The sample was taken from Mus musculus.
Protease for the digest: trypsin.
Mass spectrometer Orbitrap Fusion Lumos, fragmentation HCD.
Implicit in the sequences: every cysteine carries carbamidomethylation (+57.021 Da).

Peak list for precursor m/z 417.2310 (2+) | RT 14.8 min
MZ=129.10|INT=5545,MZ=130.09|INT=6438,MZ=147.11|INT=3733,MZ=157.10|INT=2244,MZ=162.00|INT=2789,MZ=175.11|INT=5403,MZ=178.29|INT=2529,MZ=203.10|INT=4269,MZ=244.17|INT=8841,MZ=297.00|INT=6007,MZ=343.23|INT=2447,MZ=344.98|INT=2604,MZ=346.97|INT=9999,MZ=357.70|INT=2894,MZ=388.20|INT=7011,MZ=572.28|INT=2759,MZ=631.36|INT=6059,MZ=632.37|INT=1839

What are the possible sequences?
TTCKVPK (confidence 0.95)

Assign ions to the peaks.
y2: 244.17
int CKV: 388.20
y1-NH3: 130.09
y5: 631.36
y1-H2O: 129.10
a2: 175.11
b2: 203.10
y1: 147.11
y6-H2O++: 357.70
b5-H2O: 572.28
y3: 343.23

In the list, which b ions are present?
b2.

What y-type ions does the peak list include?
y1, y2, y3 and y5.

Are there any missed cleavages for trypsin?
1, C-terminal to K4.